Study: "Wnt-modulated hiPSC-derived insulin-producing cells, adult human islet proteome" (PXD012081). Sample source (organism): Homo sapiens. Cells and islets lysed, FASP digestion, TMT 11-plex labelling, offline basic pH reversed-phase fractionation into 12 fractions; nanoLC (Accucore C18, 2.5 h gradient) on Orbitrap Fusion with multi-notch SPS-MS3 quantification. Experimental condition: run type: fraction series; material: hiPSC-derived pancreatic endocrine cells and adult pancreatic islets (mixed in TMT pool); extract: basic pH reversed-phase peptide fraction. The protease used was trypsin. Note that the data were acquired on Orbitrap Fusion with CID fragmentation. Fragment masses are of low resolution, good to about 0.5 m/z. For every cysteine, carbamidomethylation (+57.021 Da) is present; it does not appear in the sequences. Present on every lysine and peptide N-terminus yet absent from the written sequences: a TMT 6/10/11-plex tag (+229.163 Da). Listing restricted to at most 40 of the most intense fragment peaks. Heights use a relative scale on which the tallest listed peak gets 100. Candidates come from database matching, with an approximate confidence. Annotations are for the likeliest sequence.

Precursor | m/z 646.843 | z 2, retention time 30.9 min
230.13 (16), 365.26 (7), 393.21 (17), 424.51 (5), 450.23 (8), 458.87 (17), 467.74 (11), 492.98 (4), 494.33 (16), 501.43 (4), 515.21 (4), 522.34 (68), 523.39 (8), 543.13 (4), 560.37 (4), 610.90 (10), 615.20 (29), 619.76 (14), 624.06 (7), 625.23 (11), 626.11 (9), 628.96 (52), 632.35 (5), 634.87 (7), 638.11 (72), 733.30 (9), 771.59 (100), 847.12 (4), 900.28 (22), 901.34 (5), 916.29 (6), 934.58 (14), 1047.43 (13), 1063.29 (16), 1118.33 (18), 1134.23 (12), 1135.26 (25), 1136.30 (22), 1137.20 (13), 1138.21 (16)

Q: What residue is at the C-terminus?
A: Residue: arginine (R).

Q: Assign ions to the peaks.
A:
- 560.37: y(5)
- 771.59: y(7)
- 900.28: y(8)
- 393.21: b(1)
- 522.34: b(2)
- 733.30: b(4)
- 934.58: b(6)
- 1047.43: b(7)
- 1118.33: b(8)
- 543.13: y(5)-NH3
- 916.29: b(6)-H2O
- 365.26: a(1)
- 494.33: a(2)
- 638.11: precursor-H2O++
- 523.39: b(2) isotope
- 901.34: y(8) isotope

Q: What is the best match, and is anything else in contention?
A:
- YEPNNSLAR (prob. 0.99)

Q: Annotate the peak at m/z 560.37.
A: At m/z 560.37 the ion is y(5), which denotes the last 5 residues (NSLAR), charge 1+.